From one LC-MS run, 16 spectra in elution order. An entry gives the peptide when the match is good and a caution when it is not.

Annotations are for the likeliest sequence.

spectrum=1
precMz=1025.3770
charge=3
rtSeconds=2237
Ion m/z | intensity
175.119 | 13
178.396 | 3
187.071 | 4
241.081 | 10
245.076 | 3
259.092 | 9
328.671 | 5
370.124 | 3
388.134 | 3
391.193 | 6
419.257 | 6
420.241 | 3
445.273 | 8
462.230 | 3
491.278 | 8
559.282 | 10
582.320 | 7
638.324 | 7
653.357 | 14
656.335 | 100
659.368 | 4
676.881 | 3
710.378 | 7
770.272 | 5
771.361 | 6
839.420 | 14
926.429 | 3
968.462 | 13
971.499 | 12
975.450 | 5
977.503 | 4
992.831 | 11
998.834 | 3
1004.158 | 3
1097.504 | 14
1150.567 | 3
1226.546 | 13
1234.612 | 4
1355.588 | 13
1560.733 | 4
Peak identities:
mz,ion
175.119,y1
391.193,y3
462.230,y4
559.282,y5
656.335,y6
328.671,y6^2+
771.361,y7
975.450,y9
419.257,b1
582.320,b2
653.357,b3
710.378,b4
839.420,b5
968.462,b6
1097.504,b7
1226.546,b8
1355.588,b9
638.324,y6-18
187.071,int(GE)
241.081,int(EE-18)
259.092,int(EE)
370.124,int(EEE-18)
388.134,int(EEE)
Leading candidate: [TMTpro]-NYAGEEEEEGS[Phospho]GS[Phospho]S[Phospho]EGFDPPATDR (confidence 95%)
Modifications: a TMTpro tag on the N-terminus, phosphorylation on S11, phosphorylation on S13 and phosphorylation on S14; Calculated monoisotopic mass: 3073.1113 Da; Protein's organism: Homo sapiens; Observed mass: 3073.109 Da

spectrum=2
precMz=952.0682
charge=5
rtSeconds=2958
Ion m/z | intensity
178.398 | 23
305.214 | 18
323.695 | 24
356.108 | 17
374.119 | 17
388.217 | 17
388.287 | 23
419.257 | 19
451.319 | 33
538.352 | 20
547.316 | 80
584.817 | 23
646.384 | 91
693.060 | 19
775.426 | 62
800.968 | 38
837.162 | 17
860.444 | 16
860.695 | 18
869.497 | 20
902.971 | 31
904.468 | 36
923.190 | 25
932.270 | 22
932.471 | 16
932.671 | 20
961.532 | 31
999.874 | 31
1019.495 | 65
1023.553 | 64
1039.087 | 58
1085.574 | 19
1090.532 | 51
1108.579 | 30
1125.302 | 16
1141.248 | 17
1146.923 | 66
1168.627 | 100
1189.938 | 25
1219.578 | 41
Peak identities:
mz,ion
451.319,y1
538.352,y2
1168.627,y8
584.817,y8^2+
800.968,y9^2+
869.497,y10^2+
1039.087,y13^2+
693.060,y13^3+
837.162,y14^3+
923.190,y16^3+
961.532,y17^3+
999.874,y18^3+
1023.553,y19^3+
1085.574,y21^3+
1141.248,y22^3+
419.257,b1
547.316,b2
646.384,b3
775.426,b4
904.468,b5
1019.495,b6
1090.532,b7
1219.578,b8
932.270,prec-98^5+
356.108,int(EED-18)
374.119,int(EED)
305.214,whole tag
932.471,prec-98^5+ M+1
932.671,prec-98^5+ M+2
Leading candidate: [TMTpro]-NQVEEDAEDS[Phospho]GEADDEEK[TMTpro]PEIHK[TMTpro]PGQNSFSK[TMTpro] with an M+1 precursor (confidence 99%)
Modifications: a TMTpro tag on the N-terminus, phosphorylation on S10, a TMTpro tag on K18, a TMTpro tag on K23 and a TMTpro tag on K31; Calculated monoisotopic mass: 4754.2979 Da; Protein's organism: Homo sapiens; Observed mass: 4755.305 Da (M+1 peak)

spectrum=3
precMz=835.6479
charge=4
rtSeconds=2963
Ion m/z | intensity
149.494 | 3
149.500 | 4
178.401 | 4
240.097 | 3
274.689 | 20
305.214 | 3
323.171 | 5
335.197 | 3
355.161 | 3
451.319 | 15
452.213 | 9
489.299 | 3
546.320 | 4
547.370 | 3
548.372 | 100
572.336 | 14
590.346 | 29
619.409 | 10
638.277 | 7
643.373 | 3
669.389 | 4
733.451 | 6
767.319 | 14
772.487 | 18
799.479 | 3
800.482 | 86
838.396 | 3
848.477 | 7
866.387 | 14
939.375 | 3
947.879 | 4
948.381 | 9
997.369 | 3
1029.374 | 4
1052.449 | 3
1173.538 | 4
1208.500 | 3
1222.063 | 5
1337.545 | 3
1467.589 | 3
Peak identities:
mz,ion
451.319,y1
548.372,y2
274.689,y2^2+
619.409,y3
733.451,y4
848.477,y5
489.299,b2
590.346,b3
800.482,b5
572.336,b3-18
669.389,b4-18
772.487,a5
323.171,int(PPQ)
355.161,int(PQE)
452.213,int(PPQE)
638.277,int(PPQEGE)
305.214,whole tag
Leading candidate: [TMTpro]-PSTPIPPQEGEEVGES[Phospho]SEEQDNAPK[TMTpro] (confidence 45%); [TMTpro]-PSTPIPPQEGEEVGESS[Phospho]EEQDNAPK[TMTpro] (confidence 45%)
These differ only in where the modification sits.
Protein's organism: Homo sapiens; Observed mass: 3338.562 Da

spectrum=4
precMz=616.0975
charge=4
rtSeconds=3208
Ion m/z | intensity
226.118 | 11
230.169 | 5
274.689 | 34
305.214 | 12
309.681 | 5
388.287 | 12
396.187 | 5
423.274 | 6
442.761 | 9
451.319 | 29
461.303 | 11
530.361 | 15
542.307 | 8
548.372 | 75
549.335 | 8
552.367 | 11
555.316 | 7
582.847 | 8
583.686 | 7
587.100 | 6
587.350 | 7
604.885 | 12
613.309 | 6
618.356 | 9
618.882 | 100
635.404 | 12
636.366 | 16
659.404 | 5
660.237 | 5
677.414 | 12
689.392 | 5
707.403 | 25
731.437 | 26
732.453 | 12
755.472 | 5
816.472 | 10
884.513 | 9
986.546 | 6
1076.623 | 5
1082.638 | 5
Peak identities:
mz,ion
451.319,y1
548.372,y2
274.689,y2^2+
635.404,y3
732.453,y4
613.309,y8^2+
549.335,b2
636.366,b3
707.403,b4
618.882,b6^2+
731.437,b8^2+
530.361,y2-18
618.356,b3-18
689.392,b4-18
816.472,b10-98^2+
226.118,int(PQ)
755.472,int(PK[TMTpro]PQ)
305.214,whole tag
Leading candidate: [TMTpro]-PFSAPK[TMTpro]PQTS[Phospho]PSPK[TMTpro] (confidence 85%); [TMTpro]-PFSAPK[TMTpro]PQT[Phospho]SPSPK[TMTpro] (confidence 10%)
These differ only in where the modification sits.
Modifications: a TMTpro tag on the N-terminus, a TMTpro tag on K6, phosphorylation on S10 and a TMTpro tag on K14; Calculated monoisotopic mass: 2460.3599 Da; Protein's organism: Homo sapiens; Observed mass: 2460.361 Da

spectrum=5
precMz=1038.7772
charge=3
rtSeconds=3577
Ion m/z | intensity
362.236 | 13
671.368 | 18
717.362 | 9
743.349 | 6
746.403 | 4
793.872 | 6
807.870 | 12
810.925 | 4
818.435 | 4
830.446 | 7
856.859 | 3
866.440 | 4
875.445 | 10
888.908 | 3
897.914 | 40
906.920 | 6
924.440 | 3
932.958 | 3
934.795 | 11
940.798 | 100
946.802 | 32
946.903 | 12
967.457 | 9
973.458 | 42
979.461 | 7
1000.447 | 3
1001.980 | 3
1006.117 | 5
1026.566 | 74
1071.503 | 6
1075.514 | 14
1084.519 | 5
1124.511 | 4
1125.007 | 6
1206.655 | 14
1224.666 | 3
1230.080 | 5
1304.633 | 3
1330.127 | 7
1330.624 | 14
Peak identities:
mz,ion
717.362,y9
830.446,y10
1026.566,y12
1304.633,y14
924.440,y18^2+
362.236,b1
671.368,b4
818.435,b5
1206.655,y14-98
746.403,y16-98^2+
810.925,y17-98^2+
875.445,y18-98^2+
932.958,y19-98^2+
856.859,b12-98^2+
1006.117,prec-98^3+
Leading candidate: [TMTpro]-GPPDFS[Phospho]S[Phospho]DEEREPT[Phospho]PVLGSGAAAAGR (confidence 90%)
Modifications: a TMTpro tag on the N-terminus, phosphorylation on S6, phosphorylation on S7 and phosphorylation on T14; Calculated monoisotopic mass: 3113.3106 Da; Protein's organism: Homo sapiens; Observed mass: 3113.310 Da

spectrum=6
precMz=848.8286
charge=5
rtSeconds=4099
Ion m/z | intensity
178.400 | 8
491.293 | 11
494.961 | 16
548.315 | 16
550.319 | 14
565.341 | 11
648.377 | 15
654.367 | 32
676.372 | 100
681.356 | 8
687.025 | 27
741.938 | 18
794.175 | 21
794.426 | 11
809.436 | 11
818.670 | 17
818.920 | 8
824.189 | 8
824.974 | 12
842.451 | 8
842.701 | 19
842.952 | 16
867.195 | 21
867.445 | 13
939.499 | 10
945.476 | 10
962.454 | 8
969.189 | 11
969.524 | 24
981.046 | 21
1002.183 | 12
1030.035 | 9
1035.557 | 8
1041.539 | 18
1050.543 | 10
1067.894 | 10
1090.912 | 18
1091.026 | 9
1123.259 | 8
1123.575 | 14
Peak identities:
mz,ion
741.938,y10^2+
494.961,y10^3+
1030.035,y15^2+
687.025,y15^3+
491.293,b1
548.315,b2
676.372,b3
824.974,y12-98^2+
981.046,y15-98^2+
939.499,b6-98
1041.539,b17-98^2+
648.377,a3
Leading candidate: [TMTpro]-WGQPPS[Phospho]PTPVPRPPDADPNTPS[Phospho]PK[TMTpro]PLEGRPER with an M+2 precursor (confidence 50%); [TMTpro]-WGQPPSPT[Phospho]PVPRPPDADPNTPS[Phospho]PK[TMTpro]PLEGRPER with an M+2 precursor (confidence 10%)
These differ only in where the modification sits.
Observed mass: 4239.107 Da (M+2 peak)

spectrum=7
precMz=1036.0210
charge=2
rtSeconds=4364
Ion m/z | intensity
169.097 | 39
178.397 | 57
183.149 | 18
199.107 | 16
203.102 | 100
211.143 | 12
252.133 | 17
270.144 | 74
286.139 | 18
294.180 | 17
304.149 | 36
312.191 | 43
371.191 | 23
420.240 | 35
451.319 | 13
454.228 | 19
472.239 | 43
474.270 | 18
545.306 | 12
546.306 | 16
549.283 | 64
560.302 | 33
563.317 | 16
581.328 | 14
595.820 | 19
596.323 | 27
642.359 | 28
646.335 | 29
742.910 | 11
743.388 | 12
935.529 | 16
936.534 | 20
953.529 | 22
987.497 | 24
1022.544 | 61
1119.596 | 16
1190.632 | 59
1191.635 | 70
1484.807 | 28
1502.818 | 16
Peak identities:
mz,ion
203.102,y2
304.149,y3
472.239,y5
420.240,b1
549.283,b2
646.335,b3
743.388,b4
953.529,b6
286.139,y3-18
454.228,y5-18
1022.544,b7-98
1119.596,b8-98
1190.632,b9-98
169.097,int(PA)
183.149,int(PL-28)
199.107,int(TP)
211.143,int(PL)
252.133,int(TPA-18)
270.144,int(TPA)
294.180,int(PLT-18)
312.191,int(PLT)
371.191,int(TPAT)
581.328,int(PLTPAT)
1191.635,b9-98 M+1
Leading candidate: [TMTpro]-DEPPPLS[Phospho]PAPLTPATPS (confidence 99%)
Modifications: a TMTpro tag on the N-terminus and phosphorylation on S7; Calculated monoisotopic mass: 2070.0247 Da; Protein's organism: Homo sapiens; Observed mass: 2070.027 Da

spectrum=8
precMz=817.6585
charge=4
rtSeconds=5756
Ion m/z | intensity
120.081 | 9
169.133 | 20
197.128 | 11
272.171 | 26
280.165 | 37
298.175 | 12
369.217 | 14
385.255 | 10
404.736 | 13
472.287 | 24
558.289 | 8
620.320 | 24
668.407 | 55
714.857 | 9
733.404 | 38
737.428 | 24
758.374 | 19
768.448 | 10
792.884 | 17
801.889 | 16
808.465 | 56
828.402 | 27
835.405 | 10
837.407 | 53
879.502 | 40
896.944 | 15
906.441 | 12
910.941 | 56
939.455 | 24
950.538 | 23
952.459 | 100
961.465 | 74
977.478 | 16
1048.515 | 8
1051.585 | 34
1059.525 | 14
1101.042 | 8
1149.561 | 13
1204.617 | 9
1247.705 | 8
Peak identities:
mz,ion
272.171,y2
385.255,y3
472.287,y4
668.407,y6
835.405,y7
906.441,y8
977.478,y9
1048.515,y10
1149.561,y11
620.320,b3
733.404,b4
1204.617,b9
714.857,b11^2+
758.374,b12^2+
801.889,b13^2+
837.407,b14^2+
910.941,b15^2+
961.465,b16^2+
1059.525,b18^2+
737.428,y7-98
369.217,y7-98^2+
808.465,y8-98
404.736,y8-98^2+
879.502,y9-98
950.538,y10-98
1051.585,y11-98
1247.705,y13-98
792.884,b13-18^2+
828.402,b14-18^2+
952.459,b16-18^2+
1101.042,b19-18^2+
169.133,int(PV-28)
197.128,int(PV)
280.165,int(TPV-18)
298.175,int(TPV)
120.081,immonium F
Leading candidate: [TMTpro]-EADLPMTAASHSSAFTPVTAAAS[Phospho]PVSLPR with an M+1 precursor (confidence 99%)
Modifications: a TMTpro tag on the N-terminus and phosphorylation on S23; Calculated monoisotopic mass: 3265.6015 Da; Protein's organism: Homo sapiens; Observed mass: 3266.605 Da (M+1 peak)

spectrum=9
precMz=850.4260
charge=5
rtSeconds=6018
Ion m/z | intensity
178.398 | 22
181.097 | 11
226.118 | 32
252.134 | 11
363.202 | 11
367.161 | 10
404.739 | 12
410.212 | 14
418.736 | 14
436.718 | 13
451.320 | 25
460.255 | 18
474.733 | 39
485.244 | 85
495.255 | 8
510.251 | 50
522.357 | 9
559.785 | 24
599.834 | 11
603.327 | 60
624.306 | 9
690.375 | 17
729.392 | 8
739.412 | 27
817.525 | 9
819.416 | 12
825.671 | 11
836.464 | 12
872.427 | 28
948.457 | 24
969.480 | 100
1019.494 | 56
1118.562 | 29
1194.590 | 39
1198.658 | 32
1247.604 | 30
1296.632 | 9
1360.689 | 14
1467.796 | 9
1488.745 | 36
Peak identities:
mz,ion
603.327,y5
872.427,y8
436.718,y8^2+
969.480,y9
485.244,y9^2+
1194.590,y11
690.375,b3
819.416,b4
948.457,b5
1019.494,b6
1118.562,b7
1247.604,b8
1360.689,b9
1488.745,b10
624.306,y12-18^2+
226.118,int(QP)
252.134,int(PPG)
363.202,int(PPPA)
367.161,int(PPGD)
460.255,int(PPPPA)
495.255,int(PTAPQ)
Leading candidate: [TMTpro]-QQEEEAVELQPPPPAPLS[Phospho]PPPPAPTAPQPPGDPLMSR with an M+1 precursor (confidence 70%); [TMTpro]-QQEEEAVELQPPPPAPLSPPPPAPT[Phospho]APQPPGDPLMSR with an M+1 precursor (confidence 20%)
These differ only in where the modification sits.
Protein's organism: Homo sapiens; Observed mass: 4247.094 Da (M+1 peak)

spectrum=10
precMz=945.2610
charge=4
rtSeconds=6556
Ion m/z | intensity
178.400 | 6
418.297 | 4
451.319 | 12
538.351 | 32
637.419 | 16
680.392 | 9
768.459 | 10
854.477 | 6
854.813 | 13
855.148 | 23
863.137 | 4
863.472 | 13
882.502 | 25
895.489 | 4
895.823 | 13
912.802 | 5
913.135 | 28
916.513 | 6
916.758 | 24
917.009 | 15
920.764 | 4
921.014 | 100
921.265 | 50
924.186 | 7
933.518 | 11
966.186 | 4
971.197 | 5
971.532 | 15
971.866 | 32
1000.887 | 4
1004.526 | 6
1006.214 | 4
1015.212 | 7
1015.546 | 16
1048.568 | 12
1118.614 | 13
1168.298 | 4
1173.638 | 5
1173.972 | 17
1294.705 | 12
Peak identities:
mz,ion
451.319,y1
538.351,y2
637.419,y3
768.459,y4
882.502,y5
854.477,y21^3+
418.297,b1
680.392,b3
1118.614,b7-98
854.813,y21^3+ M+1
855.148,y21^3+ M+2
Leading candidate: [TMTpro]-LFDQQLS[Phospho]PGLRPRPQVPGEANPINMVSK[TMTpro] with an M+1 precursor (confidence 85%)
Modifications: a TMTpro tag on the N-terminus, phosphorylation on S7 and a TMTpro tag on K28; Calculated monoisotopic mass: 3776.0094 Da; Protein's organism: Homo sapiens; Observed mass: 3777.015 Da (M+1 peak)

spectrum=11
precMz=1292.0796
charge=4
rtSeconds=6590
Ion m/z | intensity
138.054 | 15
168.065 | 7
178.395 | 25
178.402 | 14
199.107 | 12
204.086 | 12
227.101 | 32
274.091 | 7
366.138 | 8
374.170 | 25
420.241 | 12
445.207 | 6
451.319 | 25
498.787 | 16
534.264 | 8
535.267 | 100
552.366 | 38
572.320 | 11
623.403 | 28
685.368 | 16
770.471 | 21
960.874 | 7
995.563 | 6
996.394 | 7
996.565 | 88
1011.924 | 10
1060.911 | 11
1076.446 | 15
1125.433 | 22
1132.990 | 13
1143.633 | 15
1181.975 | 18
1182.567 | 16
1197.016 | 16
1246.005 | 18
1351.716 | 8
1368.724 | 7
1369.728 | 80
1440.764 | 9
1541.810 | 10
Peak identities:
mz,ion
451.319,y1
552.366,y2
623.403,y3
770.471,y4
996.565,y6
498.787,y6^2+
1143.633,y7
572.320,y7^2+
1369.728,y9
685.368,y9^2+
1440.764,y10
1541.810,y11
420.241,b1
535.267,b2
1182.567,b8
960.874,b14^2+
996.394,b15^2+
1060.911,b16^2+
1125.433,b17^2+
1181.975,b18^2+
1246.005,b19^2+
1351.716,y9-18
1011.924,b16-98^2+
1076.446,b17-98^2+
1132.990,b18-98^2+
1197.016,b19-98^2+
199.107,int(PT)
227.101,int(PE)
374.170,int(PEF)
445.207,int(APEF)
Leading candidate: [TMTpro]-DDPPTHSQPDS[Phospho]DDEAEEIQWSDDENTATLTAPEFPEFATK[TMTpro] with an M+1 precursor (confidence 80%)
Observed mass: 5164.289 Da (M+1 peak)

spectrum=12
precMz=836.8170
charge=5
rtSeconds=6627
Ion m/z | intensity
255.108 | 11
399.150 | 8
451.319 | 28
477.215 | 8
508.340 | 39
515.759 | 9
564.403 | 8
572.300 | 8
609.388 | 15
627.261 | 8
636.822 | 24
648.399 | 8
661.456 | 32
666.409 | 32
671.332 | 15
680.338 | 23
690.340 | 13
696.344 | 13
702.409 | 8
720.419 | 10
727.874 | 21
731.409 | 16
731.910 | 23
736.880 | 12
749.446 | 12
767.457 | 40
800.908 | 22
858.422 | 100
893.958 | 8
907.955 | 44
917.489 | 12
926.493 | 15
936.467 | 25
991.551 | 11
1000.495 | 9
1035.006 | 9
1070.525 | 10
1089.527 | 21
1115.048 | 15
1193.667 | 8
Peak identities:
mz,ion
451.319,y1
508.340,y2
609.388,y3
666.409,y4
767.457,y5
1193.667,y9
515.759,b7^2+
572.300,b8^2+
636.822,b9^2+
680.338,b10^2+
736.880,b11^2+
800.908,b12^2+
858.422,b13^2+
907.955,b14^2+
936.467,b15^2+
1000.495,b16^2+
1115.048,b19^2+
648.399,y4-18
749.446,y5-18
926.493,y15-98^2+
671.332,b10-18^2+
727.874,b11-18^2+
1035.006,b17-18^2+
1070.525,b18-18^2+
477.215,int(PTFM)
Leading candidate: [TMTpro]-GISEDSHLESLQDVGQSAAPTFMIS[Phospho]PETVTGTGK[TMTpro] with an M+2 precursor (confidence 80%); [TMTpro]-GISEDSHLESLQDVGQS[Phospho]AAPTFMISPETVTGTGK[TMTpro] with an M+2 precursor (confidence 10%)
These differ only in where the modification sits.
Protein's organism: Homo sapiens; Observed mass: 4179.049 Da (M+2 peak)

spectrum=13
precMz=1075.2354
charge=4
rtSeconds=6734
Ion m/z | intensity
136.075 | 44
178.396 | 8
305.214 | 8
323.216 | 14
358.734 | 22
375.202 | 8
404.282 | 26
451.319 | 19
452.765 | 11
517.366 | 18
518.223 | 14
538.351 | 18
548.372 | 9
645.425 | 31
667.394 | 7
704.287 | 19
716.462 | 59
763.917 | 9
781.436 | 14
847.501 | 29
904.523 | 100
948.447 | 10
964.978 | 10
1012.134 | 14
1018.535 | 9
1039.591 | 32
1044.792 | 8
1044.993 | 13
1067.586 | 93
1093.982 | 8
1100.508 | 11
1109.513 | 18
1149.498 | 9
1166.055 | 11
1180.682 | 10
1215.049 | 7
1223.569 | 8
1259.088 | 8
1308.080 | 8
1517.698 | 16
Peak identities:
mz,ion
451.319,y1
538.351,y2
667.394,y3
781.436,y4
404.282,b1
517.366,b2
645.425,b3
716.462,b4
847.501,b5
904.523,b6
1067.586,b7
763.917,y8-98^2+
948.447,y11-98^2+
1093.982,y13-98^2+
1215.049,y15-98^2+
1308.080,y17-98^2+
1039.591,a7
518.223,int(PTGFD)
136.075,immonium Y
305.214,whole tag
Leading candidate: [TMTpro]-VLQAMGYPTGFDADIEC[Carbamidomethyl]MSS[Phospho]DEK[TMTpro]S[Phospho]DNESK[TMTpro] with an M+1 precursor (confidence 45%); [TMTpro]-VLQAMGYPTGFDADIEC[Carbamidomethyl]MS[Phospho]SDEK[TMTpro]S[Phospho]DNESK[TMTpro] with an M+1 precursor (confidence 45%); [TMTpro]-VLQAMGYPTGFDADIEC[Carbamidomethyl]MS[Phospho]S[Phospho]DEK[TMTpro]SDNESK[TMTpro] with an M+1 precursor (confidence 5%)
These differ only in where the modification sits.
Protein's organism: Homo sapiens; Observed mass: 4296.912 Da (M+1 peak)

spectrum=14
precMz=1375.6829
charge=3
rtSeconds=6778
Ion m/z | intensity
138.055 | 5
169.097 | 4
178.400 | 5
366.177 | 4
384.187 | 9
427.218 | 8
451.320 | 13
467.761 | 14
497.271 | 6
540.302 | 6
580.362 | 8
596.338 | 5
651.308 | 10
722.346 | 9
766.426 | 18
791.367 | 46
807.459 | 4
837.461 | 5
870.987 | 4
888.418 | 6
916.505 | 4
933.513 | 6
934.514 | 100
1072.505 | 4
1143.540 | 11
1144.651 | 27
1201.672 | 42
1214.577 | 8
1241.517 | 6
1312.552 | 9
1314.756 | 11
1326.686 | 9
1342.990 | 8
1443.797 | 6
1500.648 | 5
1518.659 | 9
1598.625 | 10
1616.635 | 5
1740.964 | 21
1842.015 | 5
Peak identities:
mz,ion
451.320,y1
580.362,y2
766.426,y4
837.461,y5
934.514,y6
467.761,y6^2+
1144.651,y8
1201.672,y9
1314.756,y10
1443.797,y11
1740.964,y14
870.987,y14^2+
1842.015,y15
651.308,b3
722.346,b4
1241.517,b9
1312.552,b10
1616.635,b13
916.505,y6-18
791.367,b5-98
888.418,b6-98
1072.505,b8-98
1143.540,b9-98
1214.577,b10-98
1518.659,b13-98
1598.625,b13-18
169.097,int(PA)
384.187,int(PASQ)
427.218,int(PSLE)
497.271,int(PASQL)
540.302,int(PSLEL)
596.338,int(PASQLV)
Leading candidate: [TMTpro]-C[Carbamidomethyl]GEAS[Phospho]PPSAAC[Carbamidomethyl]GSPASQLVATPSLELGPIPAGEEK[TMTpro] with an M+1 precursor (confidence 98%)
Modifications: a TMTpro tag on the N-terminus, carbamidomethylation on C1, phosphorylation on S5, carbamidomethylation on C11 and a TMTpro tag on K35; Calculated monoisotopic mass: 4123.0140 Da; Protein's organism: Homo sapiens; Observed mass: 4124.027 Da (M+1 peak)

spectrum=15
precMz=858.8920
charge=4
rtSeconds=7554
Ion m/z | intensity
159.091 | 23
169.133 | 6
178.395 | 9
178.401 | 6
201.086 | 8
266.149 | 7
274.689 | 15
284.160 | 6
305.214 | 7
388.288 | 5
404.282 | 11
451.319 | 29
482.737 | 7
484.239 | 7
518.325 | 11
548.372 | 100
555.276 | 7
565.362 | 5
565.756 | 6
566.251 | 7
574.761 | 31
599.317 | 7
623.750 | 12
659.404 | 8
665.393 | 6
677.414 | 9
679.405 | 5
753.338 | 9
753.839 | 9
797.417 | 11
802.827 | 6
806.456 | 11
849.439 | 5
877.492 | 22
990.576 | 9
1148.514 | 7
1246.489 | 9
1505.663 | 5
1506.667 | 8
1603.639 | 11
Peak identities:
mz,ion
451.319,y1
548.372,y2
274.689,y2^2+
677.414,y3
806.456,y4
877.492,y5
990.576,y6
404.282,b1
518.325,b2
665.393,b3
659.404,y3-18
849.439,b5-98
1246.489,b8-98
1603.639,b11-98
201.086,int(AE)
266.149,int(PVS-18)
284.160,int(PVS)
484.239,int(PVSAE)
555.276,int(PVSAEA)
159.091,immonium W
305.214,whole tag
Leading candidate: [TMTpro]-VNFS[Phospho]DDS[Phospho]DLEDPVSAEAWLAEEPK[TMTpro] with an M+1 precursor (confidence 98%)
Modifications: a TMTpro tag on the N-terminus, phosphorylation on S4, phosphorylation on S7 and a TMTpro tag on K24; Calculated monoisotopic mass: 3430.5392 Da; Protein's organism: Homo sapiens; Observed mass: 3431.539 Da (M+1 peak)

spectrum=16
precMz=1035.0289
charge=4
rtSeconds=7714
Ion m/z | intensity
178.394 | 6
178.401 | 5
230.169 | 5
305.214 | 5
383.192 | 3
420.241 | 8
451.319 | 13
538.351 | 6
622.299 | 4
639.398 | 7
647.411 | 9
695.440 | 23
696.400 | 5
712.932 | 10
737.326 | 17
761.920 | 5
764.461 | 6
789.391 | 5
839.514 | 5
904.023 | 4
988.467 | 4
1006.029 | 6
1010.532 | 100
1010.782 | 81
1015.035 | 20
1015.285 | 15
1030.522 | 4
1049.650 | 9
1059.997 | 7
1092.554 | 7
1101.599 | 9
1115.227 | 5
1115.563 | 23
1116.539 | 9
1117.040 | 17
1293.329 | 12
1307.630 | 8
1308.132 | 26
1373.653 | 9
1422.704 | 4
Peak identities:
mz,ion
451.319,y1
695.440,y3
696.400,y6^2+
761.920,y7^2+
420.241,b1
622.299,b3
737.326,b4
1059.997,b16^2+
1116.539,b17^2+
1307.630,b21^2+
764.461,y4-98
647.411,y6-98^2+
712.932,y7-98^2+
904.023,y11-98^2+
1030.522,prec-17^4+
383.192,int(DGPI)
305.214,whole tag
1117.040,b17^2+ M+1
1308.132,b21^2+ M+1
Leading candidate: [TMTpro]-DSDDGPIMWVRPGEQMIPVADMPK[TMTpro]S[Phospho]PFK[TMTpro] with an M+1 precursor (confidence 90%)
Modifications: a TMTpro tag on the N-terminus, a TMTpro tag on K24, phosphorylation on S25 and a TMTpro tag on K28; Calculated monoisotopic mass: 4135.0804 Da; Protein's organism: Homo sapiens; Observed mass: 4136.086 Da (M+1 peak)

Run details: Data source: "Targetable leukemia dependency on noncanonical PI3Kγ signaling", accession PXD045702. The sample derives from Homo sapiens. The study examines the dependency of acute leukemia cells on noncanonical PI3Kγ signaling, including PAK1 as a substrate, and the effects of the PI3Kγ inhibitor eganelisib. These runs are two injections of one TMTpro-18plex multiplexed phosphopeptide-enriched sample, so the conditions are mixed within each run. The sample was digested using trypsin. Measured on Orbitrap Fusion Lumos (HCD).